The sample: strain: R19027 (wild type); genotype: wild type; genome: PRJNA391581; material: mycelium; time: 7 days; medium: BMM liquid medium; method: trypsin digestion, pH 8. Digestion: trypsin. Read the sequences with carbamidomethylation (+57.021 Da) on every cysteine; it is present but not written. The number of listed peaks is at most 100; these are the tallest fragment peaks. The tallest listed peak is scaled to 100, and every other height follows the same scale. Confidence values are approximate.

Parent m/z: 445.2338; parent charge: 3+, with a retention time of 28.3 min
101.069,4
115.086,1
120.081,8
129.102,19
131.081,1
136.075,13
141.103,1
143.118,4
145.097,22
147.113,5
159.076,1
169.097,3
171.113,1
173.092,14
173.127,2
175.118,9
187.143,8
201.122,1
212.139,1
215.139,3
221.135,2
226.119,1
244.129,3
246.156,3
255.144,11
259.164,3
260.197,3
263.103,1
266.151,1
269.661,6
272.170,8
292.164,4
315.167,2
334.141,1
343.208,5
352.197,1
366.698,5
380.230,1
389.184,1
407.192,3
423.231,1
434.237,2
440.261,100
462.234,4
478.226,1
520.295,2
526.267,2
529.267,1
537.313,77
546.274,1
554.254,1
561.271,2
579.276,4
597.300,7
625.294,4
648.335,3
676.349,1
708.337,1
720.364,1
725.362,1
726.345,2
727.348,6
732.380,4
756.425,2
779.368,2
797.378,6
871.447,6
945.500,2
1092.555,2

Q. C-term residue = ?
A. R, arginine.

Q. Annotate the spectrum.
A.
y4 440.26
y5 537.31
a2 145.10
b2 173.09
imm(Y) 136.08
y2-NH3 255.14
y1 175.12
imm(F) 120.08
y2 272.17
b7 797.38
y3 343.21
int(KDFA) 462.23
b5 579.28
int(YK) 292.16
int(AP) 169.10
int(KD) 244.13
int(YKD) 407.19
b6 726.35
b5-H2O 561.27
b7-H2O 779.37
y4-NH3 423.23
int(DF) 263.10
int(APP) 266.15
b6-H2O 708.34
int(DFA) 334.14
int(AP-CO) 141.10
int(AYKD) 478.23

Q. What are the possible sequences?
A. TAYKDFAPPAPR (prob. 99%)

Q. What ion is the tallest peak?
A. The signal at m/z 440.261 corresponds to y4, namely the last 4 residues (PAPR), charge 1+.

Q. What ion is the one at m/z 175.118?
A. The identity of the m/z 175.118 peak is y1: the last residue (R), charge 1+.